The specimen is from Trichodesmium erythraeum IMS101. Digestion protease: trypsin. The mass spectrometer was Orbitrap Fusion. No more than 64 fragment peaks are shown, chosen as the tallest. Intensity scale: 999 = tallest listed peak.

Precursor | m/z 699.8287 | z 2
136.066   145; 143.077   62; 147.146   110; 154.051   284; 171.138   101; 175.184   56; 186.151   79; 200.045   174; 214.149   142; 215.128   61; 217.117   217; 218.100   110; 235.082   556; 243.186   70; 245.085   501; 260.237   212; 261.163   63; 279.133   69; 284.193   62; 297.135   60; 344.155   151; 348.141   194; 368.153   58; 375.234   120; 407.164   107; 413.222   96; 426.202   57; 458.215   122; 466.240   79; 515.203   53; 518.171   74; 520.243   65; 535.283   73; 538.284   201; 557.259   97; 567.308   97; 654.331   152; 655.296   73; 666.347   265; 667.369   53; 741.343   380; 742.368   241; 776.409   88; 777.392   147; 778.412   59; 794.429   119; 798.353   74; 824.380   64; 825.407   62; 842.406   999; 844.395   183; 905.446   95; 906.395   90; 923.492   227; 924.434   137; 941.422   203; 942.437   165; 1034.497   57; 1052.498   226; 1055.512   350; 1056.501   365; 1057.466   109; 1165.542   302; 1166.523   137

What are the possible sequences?
DEVNVTSSTGSFR
Conf.: 0.99

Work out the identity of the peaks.
245.085 b2, 344.155 b3, 466.240 y4, 557.259 b5, 567.308 y5, 654.331 y6, 741.343 y7, 824.380 y8-18, 825.407 y8-17, 842.406 y8, 923.492 y9-18, 924.434 y9-17, 1055.512 y10, 1056.501 y10 M+1

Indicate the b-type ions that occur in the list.
b2, b3 and b5.

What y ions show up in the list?
y4, y5, y6, y7, y8 and y10.

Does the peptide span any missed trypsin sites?
Zero.